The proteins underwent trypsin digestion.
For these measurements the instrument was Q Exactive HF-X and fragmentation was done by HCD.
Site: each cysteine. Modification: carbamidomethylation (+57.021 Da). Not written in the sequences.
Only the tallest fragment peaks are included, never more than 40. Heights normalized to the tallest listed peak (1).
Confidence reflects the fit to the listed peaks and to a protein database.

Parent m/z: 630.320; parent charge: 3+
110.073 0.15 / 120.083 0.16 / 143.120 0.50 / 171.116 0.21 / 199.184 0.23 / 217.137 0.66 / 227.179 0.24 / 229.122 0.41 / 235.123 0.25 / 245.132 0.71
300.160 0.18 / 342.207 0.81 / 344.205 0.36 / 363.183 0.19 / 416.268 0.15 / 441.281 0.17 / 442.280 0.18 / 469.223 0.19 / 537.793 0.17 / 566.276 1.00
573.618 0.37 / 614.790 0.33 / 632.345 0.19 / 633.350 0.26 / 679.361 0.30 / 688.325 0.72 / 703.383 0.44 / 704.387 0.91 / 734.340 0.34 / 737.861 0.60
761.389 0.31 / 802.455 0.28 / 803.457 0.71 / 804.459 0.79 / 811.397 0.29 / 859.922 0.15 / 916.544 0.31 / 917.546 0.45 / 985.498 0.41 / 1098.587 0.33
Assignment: GIPFVFGSDAHSVDEVGR, fairly confident
Modified residues: none
Theoretical neutral mass: 1887.9115 Da
Matched intensity: 25%
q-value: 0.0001
Neutral mass: 1887.938 Da
Order not shown by the fragments: G1-I2, G7-H11, S12-R18
What each peak is: 110.073 = immonium H | 120.083 = immonium F | 143.120 = a2+ | 171.116 = b2+ | 573.618 = y16+++ | 614.790 = y12++ | 688.325 = y13++ | 737.861 = y14++ | 761.389 = y7+ | 811.397 = y15++ | 859.922 = y16++
Likely co-fragmented peptide: IDILVATDVAAR/2 at m/z 628.87, with 229.122 = b2+ | 342.207 = b3+ | 416.268 = y4+ | 632.345 = y6+ | 703.383 = y7+ | 802.455 = y8+